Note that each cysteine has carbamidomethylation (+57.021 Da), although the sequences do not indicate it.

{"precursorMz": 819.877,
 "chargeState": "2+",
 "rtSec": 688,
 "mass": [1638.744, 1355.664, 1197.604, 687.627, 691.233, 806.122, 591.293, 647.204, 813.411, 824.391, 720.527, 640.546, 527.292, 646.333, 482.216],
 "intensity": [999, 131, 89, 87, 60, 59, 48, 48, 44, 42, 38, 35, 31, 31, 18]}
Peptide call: (-17.03)-QGDSAPGSGSERPPTGR
Est. probability: 0.60
Neutral mass: 1637.739 Da
Peaks accounted for:
- y5, 527.292
- y12, 1197.604
- y14, 1355.664
- precursor, 1638.744

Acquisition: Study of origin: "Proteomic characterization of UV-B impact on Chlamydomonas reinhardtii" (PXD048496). Taxon: Chlamydomonas reinhardtii. The sample: material: cells, membrane-enriched pellet; treatment: control (UV-B blocked); time: 16 h; medium: High Salt Medium. Proteolysis was carried out with trypsin. Which instrument? Q Exactive HF.